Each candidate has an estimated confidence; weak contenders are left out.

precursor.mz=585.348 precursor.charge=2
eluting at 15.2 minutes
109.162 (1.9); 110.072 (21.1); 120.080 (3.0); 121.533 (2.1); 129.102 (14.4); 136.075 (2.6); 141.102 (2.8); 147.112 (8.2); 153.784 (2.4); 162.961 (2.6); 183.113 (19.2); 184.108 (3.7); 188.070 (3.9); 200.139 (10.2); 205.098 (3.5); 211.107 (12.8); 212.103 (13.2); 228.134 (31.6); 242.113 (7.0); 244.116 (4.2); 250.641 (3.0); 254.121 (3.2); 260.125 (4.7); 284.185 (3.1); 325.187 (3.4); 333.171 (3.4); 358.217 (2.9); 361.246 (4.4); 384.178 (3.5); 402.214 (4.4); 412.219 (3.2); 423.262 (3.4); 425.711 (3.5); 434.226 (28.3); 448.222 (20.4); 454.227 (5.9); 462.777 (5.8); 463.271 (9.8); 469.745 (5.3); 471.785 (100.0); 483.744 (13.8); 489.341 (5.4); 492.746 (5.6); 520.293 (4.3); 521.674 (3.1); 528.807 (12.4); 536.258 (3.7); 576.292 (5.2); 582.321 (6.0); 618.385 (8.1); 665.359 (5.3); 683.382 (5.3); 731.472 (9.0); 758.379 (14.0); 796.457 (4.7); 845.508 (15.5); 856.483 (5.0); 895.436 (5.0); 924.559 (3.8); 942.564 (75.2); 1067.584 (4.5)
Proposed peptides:
  LNPNLEKTIK (99%)
Modifications: none
Molecular formula: C52H92N14O16
Calculated monoisotopic mass: 1168.6816 Da
Share of listed intensity explained: 60%
Source protein: Lysozyme-like protein 4 (LYZL4, Q96KX0)
Taxon: Homo sapiens
Precursor neutral mass: 1168.681 Da
Peptide ends: one end was not made by the enzyme
Residues whose order the peaks leave open: T8-I9
Labelled peaks:
471.785: y8²⁺
942.564: y8
228.134: b2
845.508: y7
129.102: y1-H2O
212.103: internal NP
211.107: b2-NH3
528.807: y9²⁺
200.139: a2
463.271: y8-NH3²⁺
731.472: y6
147.112: y1
618.385: y5
582.321: internal PNLEK
454.227: internal PNLE
462.777: y8-H2O²⁺
489.341: y4
361.246: y3
520.293: y9-NH3²⁺
924.559: y8-H2O
184.108: internal NP-CO
423.262: y7²⁺
325.187: b3

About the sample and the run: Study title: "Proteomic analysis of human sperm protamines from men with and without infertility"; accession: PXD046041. Sample species: Homo sapiens. The sample: material: sperm; extract: acid-extracted protamines, gel bands of protamine 1 and 2. Peptides were generated by digestion with chymotrypsin. Data acquired on Orbitrap Fusion Lumos.